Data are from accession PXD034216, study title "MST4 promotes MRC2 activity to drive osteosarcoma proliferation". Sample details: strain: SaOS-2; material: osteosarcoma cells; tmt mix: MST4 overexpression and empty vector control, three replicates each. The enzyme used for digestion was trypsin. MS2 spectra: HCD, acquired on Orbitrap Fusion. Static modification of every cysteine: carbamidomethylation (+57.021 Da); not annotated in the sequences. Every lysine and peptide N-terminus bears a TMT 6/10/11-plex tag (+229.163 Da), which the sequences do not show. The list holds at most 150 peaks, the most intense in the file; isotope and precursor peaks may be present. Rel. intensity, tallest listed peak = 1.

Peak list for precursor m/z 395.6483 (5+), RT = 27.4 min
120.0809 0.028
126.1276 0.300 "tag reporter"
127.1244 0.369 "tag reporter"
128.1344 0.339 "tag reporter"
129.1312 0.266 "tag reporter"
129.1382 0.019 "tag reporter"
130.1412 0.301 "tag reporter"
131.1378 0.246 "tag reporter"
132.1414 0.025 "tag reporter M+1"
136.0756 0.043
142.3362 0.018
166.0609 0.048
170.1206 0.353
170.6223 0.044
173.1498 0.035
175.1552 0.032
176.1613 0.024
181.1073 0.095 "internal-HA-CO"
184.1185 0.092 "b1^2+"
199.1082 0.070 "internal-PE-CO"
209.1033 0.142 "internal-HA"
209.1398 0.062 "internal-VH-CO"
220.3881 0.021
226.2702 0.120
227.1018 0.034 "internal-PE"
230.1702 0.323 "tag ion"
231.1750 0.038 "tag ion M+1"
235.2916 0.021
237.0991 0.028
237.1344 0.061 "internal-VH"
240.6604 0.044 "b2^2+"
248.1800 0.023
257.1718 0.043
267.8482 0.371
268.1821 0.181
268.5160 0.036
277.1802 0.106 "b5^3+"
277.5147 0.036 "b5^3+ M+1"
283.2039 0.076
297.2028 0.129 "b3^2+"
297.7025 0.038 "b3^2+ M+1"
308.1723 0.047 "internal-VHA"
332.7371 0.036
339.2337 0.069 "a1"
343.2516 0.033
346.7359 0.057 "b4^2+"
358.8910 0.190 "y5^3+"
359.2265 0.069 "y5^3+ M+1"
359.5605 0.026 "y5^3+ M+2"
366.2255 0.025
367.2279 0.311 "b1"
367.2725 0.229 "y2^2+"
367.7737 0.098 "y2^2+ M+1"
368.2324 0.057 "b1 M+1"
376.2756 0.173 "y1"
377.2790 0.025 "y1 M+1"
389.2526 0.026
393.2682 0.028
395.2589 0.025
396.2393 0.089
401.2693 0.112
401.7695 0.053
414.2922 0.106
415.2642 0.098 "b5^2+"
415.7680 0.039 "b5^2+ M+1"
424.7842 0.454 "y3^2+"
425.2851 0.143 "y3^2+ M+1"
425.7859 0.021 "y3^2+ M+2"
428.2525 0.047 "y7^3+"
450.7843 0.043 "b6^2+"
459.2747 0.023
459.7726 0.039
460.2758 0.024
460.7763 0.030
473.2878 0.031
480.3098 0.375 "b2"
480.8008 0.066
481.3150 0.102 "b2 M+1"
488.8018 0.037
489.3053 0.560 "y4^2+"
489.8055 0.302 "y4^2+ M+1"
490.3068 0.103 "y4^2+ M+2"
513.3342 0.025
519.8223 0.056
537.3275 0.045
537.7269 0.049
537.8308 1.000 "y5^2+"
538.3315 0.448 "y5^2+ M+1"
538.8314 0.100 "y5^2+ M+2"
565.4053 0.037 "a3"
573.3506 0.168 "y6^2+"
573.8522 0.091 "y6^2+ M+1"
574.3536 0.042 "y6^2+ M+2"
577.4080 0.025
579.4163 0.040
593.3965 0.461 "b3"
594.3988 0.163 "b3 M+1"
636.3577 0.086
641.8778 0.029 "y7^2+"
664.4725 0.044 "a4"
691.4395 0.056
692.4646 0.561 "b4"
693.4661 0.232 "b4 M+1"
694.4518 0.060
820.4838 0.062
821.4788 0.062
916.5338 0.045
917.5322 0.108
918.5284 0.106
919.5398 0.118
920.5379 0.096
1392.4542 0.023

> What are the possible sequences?
- HLLVHAPEDKK 0.99

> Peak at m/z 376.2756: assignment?
Peak m/z 376.2756 -> y1: the last residue (K), charge 1+.

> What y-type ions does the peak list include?
y1, y2, y3, y4, y5, y6 and y7.

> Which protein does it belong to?
ATP-citrate synthase (ACLY, P53396), residues 168 to 178.

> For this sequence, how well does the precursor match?
The calculated m/z is 395.6479, so the error is +1.0 ppm.